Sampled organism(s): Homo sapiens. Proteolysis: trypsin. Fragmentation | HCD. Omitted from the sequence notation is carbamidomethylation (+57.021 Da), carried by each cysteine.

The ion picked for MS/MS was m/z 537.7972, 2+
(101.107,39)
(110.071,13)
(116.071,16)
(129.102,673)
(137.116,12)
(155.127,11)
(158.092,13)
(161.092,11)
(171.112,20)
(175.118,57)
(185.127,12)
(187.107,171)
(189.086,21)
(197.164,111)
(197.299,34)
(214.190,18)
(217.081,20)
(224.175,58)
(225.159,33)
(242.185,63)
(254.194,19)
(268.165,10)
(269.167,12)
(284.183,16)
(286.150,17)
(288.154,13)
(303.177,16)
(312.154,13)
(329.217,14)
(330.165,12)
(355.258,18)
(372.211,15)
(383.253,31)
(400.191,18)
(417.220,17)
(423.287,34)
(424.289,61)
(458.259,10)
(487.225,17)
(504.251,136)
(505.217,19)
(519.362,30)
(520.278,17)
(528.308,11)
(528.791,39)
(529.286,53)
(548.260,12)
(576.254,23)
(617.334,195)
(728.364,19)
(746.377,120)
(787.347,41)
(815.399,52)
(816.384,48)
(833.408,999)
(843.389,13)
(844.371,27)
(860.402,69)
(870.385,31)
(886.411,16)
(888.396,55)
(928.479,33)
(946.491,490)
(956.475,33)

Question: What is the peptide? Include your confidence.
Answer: KLSELSNQR
Match probability: 99%
Close rivals: none in contention

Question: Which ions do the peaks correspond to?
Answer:
mz,ion
101.11,a1
158.09,y1-NH3
175.12,y1
189.09,SE-CO internal
214.19,a2
217.08,SE internal
224.18,b2-H2O
225.16,b2-NH3
242.19,b2
286.15,y2-NH3
303.18,y2
312.15,LSE-H2O internal
329.22,b3
330.17,LSE internal
400.19,y3-NH3
417.22,y3
458.26,b4
487.23,y4-NH3
504.25,y4
528.79,precursor-H2O++
529.29,precursor-NH3++
617.33,y5
728.36,y6-H2O
746.38,y6
815.40,y7-H2O
816.38,y7-NH3
833.41,y7
928.48,y8-H2O
946.49,y8

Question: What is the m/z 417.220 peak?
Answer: m/z 417.220 represents y3, namely the last 3 residues (NQR), charge 1+.

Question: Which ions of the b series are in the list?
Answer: b2, b3 and b4.

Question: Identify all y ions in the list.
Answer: y1, y2, y3, y4, y5, y6, y7 and y8.